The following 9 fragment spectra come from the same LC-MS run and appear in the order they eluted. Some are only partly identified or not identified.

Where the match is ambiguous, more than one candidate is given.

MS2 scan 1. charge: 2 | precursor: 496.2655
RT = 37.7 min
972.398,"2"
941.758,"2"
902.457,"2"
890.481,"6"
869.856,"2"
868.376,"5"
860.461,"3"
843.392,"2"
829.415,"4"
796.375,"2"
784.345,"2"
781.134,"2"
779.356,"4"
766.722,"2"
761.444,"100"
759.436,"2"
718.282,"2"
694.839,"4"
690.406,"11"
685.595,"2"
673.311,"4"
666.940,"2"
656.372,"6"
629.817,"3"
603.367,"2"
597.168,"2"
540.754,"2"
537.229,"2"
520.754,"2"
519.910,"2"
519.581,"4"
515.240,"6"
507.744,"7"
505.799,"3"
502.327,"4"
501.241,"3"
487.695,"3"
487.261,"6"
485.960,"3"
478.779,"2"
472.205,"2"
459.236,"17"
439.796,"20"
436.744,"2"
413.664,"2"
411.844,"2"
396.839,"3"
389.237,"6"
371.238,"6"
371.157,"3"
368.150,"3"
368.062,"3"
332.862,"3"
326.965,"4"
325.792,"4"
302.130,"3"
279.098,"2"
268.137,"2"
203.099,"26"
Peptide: TEASTIIEK
P(correct): 99%
Formula: C42H74N10O17
Cleavages seen: 6 of 8
Assignments:
  203.099 a(2)
  302.130 b(3)
  371.157 b(4)-H2O
  389.237 y(3)
  436.744 y(8)-H2O^2
  472.205 b(5)-H2O
  487.261 prec-H2O^2
  502.327 y(4)
  603.367 y(5)
  690.406 y(6)
  761.444 y(7)
  890.481 y(8)

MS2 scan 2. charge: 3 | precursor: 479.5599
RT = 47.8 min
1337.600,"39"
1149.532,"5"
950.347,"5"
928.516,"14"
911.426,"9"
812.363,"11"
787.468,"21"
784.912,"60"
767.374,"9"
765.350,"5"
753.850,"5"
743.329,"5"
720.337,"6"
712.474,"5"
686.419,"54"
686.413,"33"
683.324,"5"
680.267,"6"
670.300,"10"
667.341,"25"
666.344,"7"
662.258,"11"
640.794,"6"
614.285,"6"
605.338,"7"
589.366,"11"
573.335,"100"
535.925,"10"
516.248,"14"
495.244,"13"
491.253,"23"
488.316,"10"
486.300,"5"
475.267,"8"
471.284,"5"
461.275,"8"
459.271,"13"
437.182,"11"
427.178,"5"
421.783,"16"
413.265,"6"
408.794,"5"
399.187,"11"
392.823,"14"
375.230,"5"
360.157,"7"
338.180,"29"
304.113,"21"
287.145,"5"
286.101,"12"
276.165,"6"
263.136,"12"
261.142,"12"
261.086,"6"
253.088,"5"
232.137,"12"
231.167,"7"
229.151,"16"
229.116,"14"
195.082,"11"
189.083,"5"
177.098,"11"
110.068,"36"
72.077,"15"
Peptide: VGMTHVEMVDYR
P(correct): 90%
Formula: C61H97N17O19S2
Cleavages seen: 7 of 11
Assignments:
  338.180 y(2)
  640.794 y(10)^2
  683.324 y(5)
  812.363 y(6)
  911.426 y(7)
  1149.532 y(9)
  1337.600 y(11)

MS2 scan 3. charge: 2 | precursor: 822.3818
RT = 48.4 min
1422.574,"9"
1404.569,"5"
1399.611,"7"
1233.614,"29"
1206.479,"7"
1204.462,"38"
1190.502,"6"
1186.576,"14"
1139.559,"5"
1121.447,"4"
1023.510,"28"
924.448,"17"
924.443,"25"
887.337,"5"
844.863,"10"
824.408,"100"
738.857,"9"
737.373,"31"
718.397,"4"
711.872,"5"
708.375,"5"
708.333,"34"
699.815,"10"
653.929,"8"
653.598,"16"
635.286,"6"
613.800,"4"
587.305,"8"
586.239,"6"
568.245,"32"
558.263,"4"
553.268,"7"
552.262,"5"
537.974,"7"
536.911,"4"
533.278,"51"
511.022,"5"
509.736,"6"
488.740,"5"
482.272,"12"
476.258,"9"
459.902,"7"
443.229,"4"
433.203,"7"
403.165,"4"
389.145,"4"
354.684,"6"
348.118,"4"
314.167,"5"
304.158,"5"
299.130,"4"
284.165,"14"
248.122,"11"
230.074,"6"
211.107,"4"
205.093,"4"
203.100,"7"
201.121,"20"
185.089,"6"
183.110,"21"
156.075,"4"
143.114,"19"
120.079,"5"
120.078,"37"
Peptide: EVDNYVTDFKEER
P(correct): 99%
Formula: C71H106N18O27
Cleavages seen: 7 of 12
Assignments:
  120.079 imm. F
  201.121 a(2)
  211.107 b(2)-H2O
  304.158 y(2)
  433.203 y(3)
  699.815 y(11)-NH3^2
  708.333 y(11)^2
  708.375 y(5)
  924.443 y(7)
  1023.510 y(8)
  1186.576 y(9)

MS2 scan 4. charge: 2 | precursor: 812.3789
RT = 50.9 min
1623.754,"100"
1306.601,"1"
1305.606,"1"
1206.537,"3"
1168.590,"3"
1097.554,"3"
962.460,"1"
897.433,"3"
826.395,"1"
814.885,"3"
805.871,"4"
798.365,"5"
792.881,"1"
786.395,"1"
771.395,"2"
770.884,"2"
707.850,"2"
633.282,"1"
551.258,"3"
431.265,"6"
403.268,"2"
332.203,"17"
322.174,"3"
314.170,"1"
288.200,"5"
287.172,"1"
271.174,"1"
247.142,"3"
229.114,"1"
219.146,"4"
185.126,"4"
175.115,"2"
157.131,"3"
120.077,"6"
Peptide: NDPEASLVSNSDFTK
P(correct): 90%
Formula: C68H106N18O28
Cleavages seen: 4 of 14
Assignments:
  798.365 y(7)
  826.395 b(8)
  897.433 y(8)
  1097.554 y(10)
  1168.590 y(11)
  1623.754 prec

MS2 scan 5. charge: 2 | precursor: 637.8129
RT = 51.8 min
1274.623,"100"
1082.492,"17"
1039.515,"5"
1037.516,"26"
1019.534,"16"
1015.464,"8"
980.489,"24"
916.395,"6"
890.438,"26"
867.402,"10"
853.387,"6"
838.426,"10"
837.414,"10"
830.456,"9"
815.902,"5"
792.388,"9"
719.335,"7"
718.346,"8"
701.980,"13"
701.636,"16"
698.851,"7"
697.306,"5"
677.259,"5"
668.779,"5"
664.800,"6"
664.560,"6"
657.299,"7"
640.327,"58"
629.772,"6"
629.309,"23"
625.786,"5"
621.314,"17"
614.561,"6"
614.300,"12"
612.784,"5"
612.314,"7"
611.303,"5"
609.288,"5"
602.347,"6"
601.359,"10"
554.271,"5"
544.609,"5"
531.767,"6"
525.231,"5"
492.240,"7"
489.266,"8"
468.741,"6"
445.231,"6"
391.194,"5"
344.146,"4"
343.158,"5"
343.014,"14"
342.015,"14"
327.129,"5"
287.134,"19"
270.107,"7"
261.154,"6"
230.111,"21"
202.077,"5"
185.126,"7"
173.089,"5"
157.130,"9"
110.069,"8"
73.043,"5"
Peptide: SNNEIDDLINK
P(correct): 90%
Formula: C52H87N15O22
Cleavages seen: 3 of 10
Assignments:
  261.154 y(2)
  602.347 y(5)
  629.309 prec-NH3^2
  830.456 y(7)
  1274.623 prec

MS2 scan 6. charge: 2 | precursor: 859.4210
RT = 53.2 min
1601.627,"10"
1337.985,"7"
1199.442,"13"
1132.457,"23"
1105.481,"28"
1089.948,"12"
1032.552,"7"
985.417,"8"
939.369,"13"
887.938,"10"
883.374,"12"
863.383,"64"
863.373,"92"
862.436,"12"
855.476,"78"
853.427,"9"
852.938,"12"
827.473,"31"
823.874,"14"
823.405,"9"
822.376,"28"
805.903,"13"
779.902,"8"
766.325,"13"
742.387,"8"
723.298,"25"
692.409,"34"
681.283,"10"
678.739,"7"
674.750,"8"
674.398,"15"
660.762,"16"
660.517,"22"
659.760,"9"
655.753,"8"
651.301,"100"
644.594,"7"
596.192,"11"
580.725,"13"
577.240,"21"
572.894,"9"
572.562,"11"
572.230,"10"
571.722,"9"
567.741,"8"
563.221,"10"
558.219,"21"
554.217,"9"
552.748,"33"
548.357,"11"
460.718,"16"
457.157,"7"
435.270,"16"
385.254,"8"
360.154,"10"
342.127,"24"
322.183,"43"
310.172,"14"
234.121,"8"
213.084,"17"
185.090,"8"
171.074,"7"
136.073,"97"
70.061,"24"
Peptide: IAHLISGYPDPEDYK
P(correct): 99%
Formula: C79H116N18O25
Cleavages seen: 8 of 14
Assignments:
  310.172 y(2)
  322.183 b(3)
  342.127 int DPE
  435.270 b(4)
  457.157 int DPED
  548.357 b(5)
  577.240 y(10)-NH3^2
  651.301 y(5)
  674.398 b(7)-H2O
  692.409 b(7)
  766.325 y(6)
  827.473 a(8)
  855.476 b(8)
  863.373 y(7)

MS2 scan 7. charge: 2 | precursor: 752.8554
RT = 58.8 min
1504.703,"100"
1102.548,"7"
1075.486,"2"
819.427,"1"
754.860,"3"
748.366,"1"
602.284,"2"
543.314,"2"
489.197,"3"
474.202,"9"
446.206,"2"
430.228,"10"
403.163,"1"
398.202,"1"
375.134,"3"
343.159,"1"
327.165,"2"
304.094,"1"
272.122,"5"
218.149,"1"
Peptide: VGDMAPDFELPDAK
P(correct): 99%
Formula: C66H101N15O23S
Cleavages seen: 7 of 13
Assignments:
  218.149 y(2)
  272.122 b(3)
  304.094 int GDM
  375.134 int GDMA
  403.163 b(4)
  430.228 y(4)
  446.206 a(5)
  474.202 b(5)
  489.197 int PDFE
  543.314 y(5)
  602.284 int PDFEL
  819.427 y(7)
  1075.486 b(10)
  1102.548 y(10)
  1504.703 prec

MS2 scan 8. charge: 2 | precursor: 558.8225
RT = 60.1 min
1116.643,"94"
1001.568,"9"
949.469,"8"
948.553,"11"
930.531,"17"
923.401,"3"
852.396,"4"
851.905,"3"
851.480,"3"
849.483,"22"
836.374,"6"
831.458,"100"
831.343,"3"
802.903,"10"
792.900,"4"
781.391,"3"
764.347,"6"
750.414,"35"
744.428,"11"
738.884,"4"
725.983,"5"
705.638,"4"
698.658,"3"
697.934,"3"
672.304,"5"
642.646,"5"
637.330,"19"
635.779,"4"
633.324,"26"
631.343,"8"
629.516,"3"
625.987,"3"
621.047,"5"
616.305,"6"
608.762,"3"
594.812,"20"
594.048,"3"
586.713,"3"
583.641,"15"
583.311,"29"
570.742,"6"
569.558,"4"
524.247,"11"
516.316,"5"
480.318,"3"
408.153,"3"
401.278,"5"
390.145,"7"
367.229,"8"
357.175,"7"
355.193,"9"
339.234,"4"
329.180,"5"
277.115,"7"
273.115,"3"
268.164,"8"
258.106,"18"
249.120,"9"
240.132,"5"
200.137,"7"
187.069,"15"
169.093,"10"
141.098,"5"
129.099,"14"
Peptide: APVVILFSDR
P(correct): 99%
Formula: C52H85N13O14
Cleavages seen: 5 of 9
Assignments:
  268.164 b(3)
  480.318 b(5)
  524.247 y(4)
  637.330 y(5)
  750.414 y(6)
  849.483 y(7)
  948.553 y(8)
  1116.643 prec

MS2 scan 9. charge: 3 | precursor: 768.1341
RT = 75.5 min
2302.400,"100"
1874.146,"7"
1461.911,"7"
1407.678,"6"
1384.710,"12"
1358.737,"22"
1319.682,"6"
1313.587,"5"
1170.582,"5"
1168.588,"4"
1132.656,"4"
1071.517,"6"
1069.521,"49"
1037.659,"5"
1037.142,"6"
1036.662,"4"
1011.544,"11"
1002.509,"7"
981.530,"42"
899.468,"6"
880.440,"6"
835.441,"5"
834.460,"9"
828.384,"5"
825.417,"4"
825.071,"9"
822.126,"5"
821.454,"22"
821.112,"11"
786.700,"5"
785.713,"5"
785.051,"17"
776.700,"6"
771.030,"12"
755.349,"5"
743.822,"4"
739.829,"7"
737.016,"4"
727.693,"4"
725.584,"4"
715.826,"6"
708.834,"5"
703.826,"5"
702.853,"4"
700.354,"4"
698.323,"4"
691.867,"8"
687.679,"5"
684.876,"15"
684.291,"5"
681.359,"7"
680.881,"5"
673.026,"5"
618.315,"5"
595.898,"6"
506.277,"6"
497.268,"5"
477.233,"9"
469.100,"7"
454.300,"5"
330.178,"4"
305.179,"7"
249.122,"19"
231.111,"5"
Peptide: MVVVGNLKPSSPPLQLGVLILK
P(correct): 60%
Assignments:
  595.898 y(11)^2
  1036.662 y(20)^2
  1461.911 y(14)
  1874.146 y(18)
  2302.400 prec

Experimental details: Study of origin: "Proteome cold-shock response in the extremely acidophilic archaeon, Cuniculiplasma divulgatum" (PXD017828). This one is from Cuniculiplasma divulgatum. Cells bead-beaten in ammonium bicarbonate with protease inhibitors; RapiGest denaturation, DTT/iodoacetamide, overnight trypsin digestion; glycophosphorylase B standard spiked; nanoACQUITY UPLC with SYNAPT G2-Si label-free quantification. The sample: strain: S5 (JCM 30642T); material: cells; medium: modified DSMZ medium 88. Cleaved with trypsin.